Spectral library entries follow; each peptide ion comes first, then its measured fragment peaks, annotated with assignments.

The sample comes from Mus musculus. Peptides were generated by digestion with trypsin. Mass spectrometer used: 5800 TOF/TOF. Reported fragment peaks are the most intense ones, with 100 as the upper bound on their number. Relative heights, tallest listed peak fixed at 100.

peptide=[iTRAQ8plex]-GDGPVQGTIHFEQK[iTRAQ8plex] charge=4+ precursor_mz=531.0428
110.073 ... 100 <immonium H>
112.076 ... 25
129.067 ... 9
141.095 ... 20
147.111 ... 17
153.108 ... 20
157.096 ... 12
158.083 ... 80
159.074 ... 9
159.104 ... 14
160.089 ... 28
162.095 ... 5
163.099 ... 74
163.115 ... 8
163.121 ... 6
165.120 ... 7
166.103 ... 8
168.094 ... 6
169.135 ... 8
185.120 ... 4
185.123 ... 5
186.088 ... 5
187.144 ... 8
191.098 ... 4
198.118 ... 4
200.117 ... 3
203.184 ... 15
222.081 ... 2
342.154 ... 3
342.165 ... 3
362.229 ... 9 <b1>
379.264 ... 7
381.228 ... 7
388.539 ... 3
396.168 ... 4
405.273 ... 4
409.225 ... 3
413.251 ... 3
451.316 ... 9 <y1>
453.193 ... 3
476.228 ... 3
476.259 ... 3
477.260 ... 32 <b2>
492.262 ... 7
507.285 ... 3
513.867 ... 2
515.255 ... 3
516.269 ... 4 <b3-H2O>
519.272 ... 5
520.254 ... 11
534.279 ... 79 <b3>
542.329 ... 2
562.352 ... 6 <y2-NH3>
579.368 ... 3 <y2>
631.335 ... 4 <b4>
646.368 ... 2
648.358 ... 3
667.341 ... 2
684.350 ... 3
687.865 ... 3 <y9-NH3^2>
688.374 ... 4
690.407 ... 5 <y3-H2O>
692.367 ... 3
702.406 ... 8 <a5>
704.419 ... 3
708.416 ... 14 <y3>
709.381 ... 3
730.401 ... 7 <b5>
737.411 ... 2 <y10-NH3^2>
772.359 ... 2
855.487 ... 15 <y4>
860.402 ... 3
892.458 ... 2
899.490 ... 5
958.430 ... 2
959.496 ... 2
992.537 ... 6 <y5>
1100.607 ... 2
1224.875 ... 4
1668.613 ... 3
Reliability: 99%

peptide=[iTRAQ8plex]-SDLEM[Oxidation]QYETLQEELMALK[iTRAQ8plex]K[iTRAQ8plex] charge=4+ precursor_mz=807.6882
136.077 ... 100 <immonium Y>
141.095 ... 38
147.111 ... 39
159.093 ... 22
159.104 ... 32
165.071 ... 24
167.083 ... 24
170.104 ... 17
185.095 ... 17
187.147 ... 10
190.153 ... 17
195.079 ... 20
197.129 ... 10
201.183 ... 6
203.184 ... 41
203.192 ... 9
204.098 ... 5
204.180 ... 6
213.089 ... 13
219.191 ... 19
221.195 ... 26
223.204 ... 7
241.083 ... 5
247.110 ... 6
343.126 ... 4
377.151 ... 4
388.759 ... 4
419.174 ... 4
425.239 ... 6
448.720 ... 5
451.315 ... 26 <y1>
451.332 ... 6
472.243 ... 6 <internal-ETLQ>
480.753 ... 4
498.850 ... 9 <y3^2>
507.270 ... 15 <b2>
534.369 ... 11 <y4^2>
557.276 ... 4
568.206 ... 4 <internal-EM[Oxidation]QY>
578.414 ... 4
594.289 ... 13
599.660 ... 4
601.290 ... 5
602.339 ... 5 <b3-H2O>
607.891 ... 5
620.349 ... 25 <b3>
632.428 ... 4
650.291 ... 5
656.440 ... 9 <y6^2>
657.421 ... 6
684.348 ... 4
692.342 ... 7
709.329 ... 4
711.147 ... 4
714.441 ... 5
749.400 ... 35 <b4>
759.432 ... 4
766.364 ... 4
791.941 ... 5
793.972 ... 4
814.448 ... 4
816.452 ... 4
832.415 ... 5
852.710 ... 4
858.004 ... 4
878.430 ... 4 <b5-H2O>
883.614 ... 24 <y2>
886.411 ... 5
896.433 ... 19 <b5>
910.757 ... 4
913.467 ... 10
945.339 ... 7
996.696 ... 8 <y3>
1008.496 ... 10
1024.492 ... 41 <b6>
1026.400 ... 5
1067.728 ... 4 <y4>
1092.712 ... 4
1147.748 ... 4
1187.536 ... 6
1187.554 ... 4 <b7>
1198.777 ... 38 <y5>
1198.792 ... 4
1221.723 ... 5
1316.601 ... 6 <b8>
1400.637 ... 10 <b9-NH3>
1440.910 ... 24 <y7>
1456.895 ... 5
1569.947 ... 56 <y8>
1678.993 ... 16
1681.992 ... 14
1697.993 ... 37 <y9>
1810.087 ... 18
1912.136 ... 23 <y11>
1919.986 ... 6
2010.742 ... 8
2022.149 ... 12
2041.186 ... 31 <y12>
2182.241 ... 22
2823.563 ... 8
Reliability: 99%